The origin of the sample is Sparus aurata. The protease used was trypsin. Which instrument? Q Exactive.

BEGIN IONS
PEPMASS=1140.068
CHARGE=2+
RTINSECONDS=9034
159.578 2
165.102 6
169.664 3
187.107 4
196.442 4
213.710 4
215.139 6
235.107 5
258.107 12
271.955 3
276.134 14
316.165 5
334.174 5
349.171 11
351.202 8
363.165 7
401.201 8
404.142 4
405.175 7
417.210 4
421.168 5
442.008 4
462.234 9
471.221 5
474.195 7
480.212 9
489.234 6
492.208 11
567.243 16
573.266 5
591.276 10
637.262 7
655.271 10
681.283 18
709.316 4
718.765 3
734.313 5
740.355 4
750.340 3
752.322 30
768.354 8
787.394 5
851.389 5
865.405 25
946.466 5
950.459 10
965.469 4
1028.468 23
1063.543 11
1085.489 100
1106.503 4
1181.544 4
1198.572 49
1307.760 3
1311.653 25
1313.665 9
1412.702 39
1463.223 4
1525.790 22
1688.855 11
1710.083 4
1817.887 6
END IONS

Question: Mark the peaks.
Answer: y3 349.171; y4 480.212; y5 567.243; y6 681.283; y7 752.322; y8 865.405; y9 1028.468; y10 1085.489; y11 1198.572; y12 1311.653; y13 1412.702; y14 1525.790; y15 1688.855; y16 1817.887; b2 187.107; b3 334.174; b4 462.234; b5 591.276; y7-H2O 734.313; y11-NH3 1181.544; b3-H2O 316.165; b5-H2O 573.266; b8-H2O 950.459; b9-H2O 1063.543; LT internal 215.139; SF internal 235.107; QE internal 258.107; FQ internal 276.134; SFQ internal 363.165; FQE internal 405.175; QEY internal 421.168; SFQE internal 492.208

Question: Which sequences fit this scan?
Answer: VSFQEYLTLIGYLANSMSDK - high

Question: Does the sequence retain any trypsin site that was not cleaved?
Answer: No missed sites.

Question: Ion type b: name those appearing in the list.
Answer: b2, b3, b4 and b5.